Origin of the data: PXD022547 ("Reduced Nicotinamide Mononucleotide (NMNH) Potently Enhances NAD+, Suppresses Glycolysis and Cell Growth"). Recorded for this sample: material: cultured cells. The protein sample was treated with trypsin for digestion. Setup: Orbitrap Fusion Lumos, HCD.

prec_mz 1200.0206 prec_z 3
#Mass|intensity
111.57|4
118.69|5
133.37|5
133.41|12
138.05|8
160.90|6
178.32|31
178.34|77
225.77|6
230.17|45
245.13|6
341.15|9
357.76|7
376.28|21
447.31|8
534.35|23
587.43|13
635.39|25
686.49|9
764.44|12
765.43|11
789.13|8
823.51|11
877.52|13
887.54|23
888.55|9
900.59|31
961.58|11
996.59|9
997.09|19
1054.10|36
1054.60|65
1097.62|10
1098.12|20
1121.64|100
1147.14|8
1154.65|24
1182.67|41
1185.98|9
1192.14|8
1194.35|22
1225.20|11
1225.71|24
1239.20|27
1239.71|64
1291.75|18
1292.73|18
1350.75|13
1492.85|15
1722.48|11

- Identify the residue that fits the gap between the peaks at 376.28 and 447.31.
  Delta = 71.03; match: alanine (A) (residue mass 71.04).

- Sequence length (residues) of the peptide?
  25 residues in total.

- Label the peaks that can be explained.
  376.28 is y1; 447.31 is y2; 534.35 is y3; 635.39 is y4; 764.44 is y5; 877.52 is y6; 1121.64 is y8; 1291.75 is y10; 1292.73 is y20^2; 587.43 is b1; 686.49 is b2; 900.59 is b4; 887.54 is b10^2; 996.59 is b12^2; 1054.10 is b13^2; 1097.62 is b14^2; 1182.67 is b16^2; 1239.20 is b17^2; 1147.14 is y17-18^2; 1194.35 is p-17^3; 245.13 is int PF; 230.17 is intact tag; 997.09 is b12^2 13C; 1054.60 is b13^2 13C; 1098.12 is b14^2 13C; 1239.71 is b17^2 13C

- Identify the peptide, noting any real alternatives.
  [TMT6plex]-K[TMT6plex]VVDNTTAK[TMT6plex]EFADSLGIPFLETSAK[TMT6plex]
Est. probability: 99%
Also possible: none close

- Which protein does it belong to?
  Ras-related protein Rab-1B (RAB1B, Q9H0U4), residues 129 to 153; number of other genes with the same peptide: 1.